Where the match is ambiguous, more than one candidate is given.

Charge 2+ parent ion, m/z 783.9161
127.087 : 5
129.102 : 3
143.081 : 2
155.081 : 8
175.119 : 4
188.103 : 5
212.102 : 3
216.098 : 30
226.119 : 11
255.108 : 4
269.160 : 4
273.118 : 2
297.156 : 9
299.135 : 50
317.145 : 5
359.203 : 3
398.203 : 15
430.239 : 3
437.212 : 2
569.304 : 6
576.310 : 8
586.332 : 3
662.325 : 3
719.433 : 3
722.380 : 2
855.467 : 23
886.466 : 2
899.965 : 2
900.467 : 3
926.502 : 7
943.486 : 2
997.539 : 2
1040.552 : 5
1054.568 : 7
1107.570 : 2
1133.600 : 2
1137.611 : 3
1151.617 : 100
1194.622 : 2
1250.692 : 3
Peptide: NTTVPGAAPTAGVAPSR
How sure: confident
PTMs: none; Calculated monoisotopic mass: 1565.8162 Da; Precursor error: +0.9 ppm; Matched intensity: 87%; Bonds covered: 11 of 16; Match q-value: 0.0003; Source protein: Microtubule-associated protein (MAP4, A0A8C0P3H4); Residues: 2084-2100; Residues whose order the peaks leave open: N1-T2, P9-A11, G12-V13, P15-S16
Peak identities: 127.087 = PG-CO internal, 143.081 = AA internal, 155.081 = PG internal, 175.119 = y_1, 188.103 = a_2, 216.098 = b_2, 226.119 = PGA internal, 297.156 = PGAA internal, 299.135 = b_3-H2O, 317.145 = b_3, 359.203 = y_3, 398.203 = b_4-H2O, 430.239 = y_4, 569.304 = y_6-NH3, 576.310 = y_13++, 586.332 = y_6, 855.467 = y_9, 926.502 = y_10, 997.539 = y_11, 1054.568 = y_12, 1133.600 = y_13-H2O, 1151.617 = y_13, 1250.692 = y_14

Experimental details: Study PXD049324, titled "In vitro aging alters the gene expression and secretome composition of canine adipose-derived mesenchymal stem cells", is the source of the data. Species: Canis lupus familiaris. The study asks how in vitro aging (serial passaging) of canine adipose-derived mesenchymal stem cells changes their gene expression and secretome. Conditioned serum-free medium was collected from cells of six donors at passages 3 and 6 and analysed by LC-MS/MS proteomics. Experimental condition: strain: adipose-derived mesenchymal stem cells; material: secretome (conditioned culture medium); health: healthy donor; medium: serum-free DMEM low glucose, 48 h; extract: TCA/deoxycholate protein precipitation, trypsin digest. Digest: trypsin. Instrument used: Q Exactive Plus.